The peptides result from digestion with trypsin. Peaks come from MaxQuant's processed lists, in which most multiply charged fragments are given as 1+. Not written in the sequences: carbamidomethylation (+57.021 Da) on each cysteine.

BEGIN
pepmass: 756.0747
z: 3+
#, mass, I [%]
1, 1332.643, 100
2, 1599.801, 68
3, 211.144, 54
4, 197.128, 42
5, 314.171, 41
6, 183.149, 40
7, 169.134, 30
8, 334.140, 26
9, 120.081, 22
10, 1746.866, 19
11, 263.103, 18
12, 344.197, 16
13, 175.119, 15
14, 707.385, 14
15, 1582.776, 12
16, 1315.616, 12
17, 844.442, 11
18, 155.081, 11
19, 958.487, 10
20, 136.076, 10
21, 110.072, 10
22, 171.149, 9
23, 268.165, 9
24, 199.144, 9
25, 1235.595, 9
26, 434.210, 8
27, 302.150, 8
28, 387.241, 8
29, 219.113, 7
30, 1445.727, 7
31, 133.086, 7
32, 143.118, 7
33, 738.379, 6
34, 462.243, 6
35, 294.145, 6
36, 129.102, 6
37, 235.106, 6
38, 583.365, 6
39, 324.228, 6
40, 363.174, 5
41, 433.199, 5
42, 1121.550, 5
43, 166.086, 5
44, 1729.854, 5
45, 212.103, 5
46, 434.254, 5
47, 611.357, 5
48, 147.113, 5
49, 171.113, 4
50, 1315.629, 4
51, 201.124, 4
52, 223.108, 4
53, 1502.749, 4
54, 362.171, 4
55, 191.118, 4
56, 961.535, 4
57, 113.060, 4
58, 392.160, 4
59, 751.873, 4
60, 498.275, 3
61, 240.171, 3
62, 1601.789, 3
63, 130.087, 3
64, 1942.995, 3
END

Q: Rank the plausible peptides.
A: IPIPVFPGLPNYNHGNYVVR
Reliability: 99%

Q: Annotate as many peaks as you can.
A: 1332.643 -> y11+; 1599.801 -> y14+; 211.144 -> b2+; 197.128 -> int. PV; 183.149 -> a2+; 169.134 -> int. PV-CO; 120.081 -> imm F; 1746.866 -> y15+; 344.197 -> int. PVF; 175.119 -> y1+; 707.385 -> y6+; 1582.776 -> y14-NH3+; 1315.616 -> y11-NH3+; 844.442 -> y7+; 155.081 -> int. PG; 958.487 -> y8+; 136.076 -> imm Y; 110.072 -> imm H; 171.149 -> int. VV-CO; 268.165 -> int. PGL; 199.144 -> int. VV; 1235.595 -> y10+; 302.150 -> int. FPG; 1445.727 -> y12+; 143.118 -> int. GL-CO; 324.228 -> b3+; 1121.550 -> y9+; 1729.854 -> y15-NH3+; 212.103 -> int. PN; 611.357 -> int. PVFPGL; 171.113 -> int. GL; 1502.749 -> y13+; 751.873 -> y13++; 1942.995 -> y17+

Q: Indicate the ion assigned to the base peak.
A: The peak at m/z 1332.643 is the ion y11+, which here means the last 11 residues (PNYNHGNYVVR), charge 1+.

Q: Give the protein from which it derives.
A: Electron transfer flavoprotein-ubiquinone oxidoreductase (LOC118271227, A0A9R0EM31, Spodoptera frugiperda), residues 144 to 163.

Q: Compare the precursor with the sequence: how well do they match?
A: Computed m/z 756.0759, giving -1.6 ppm error.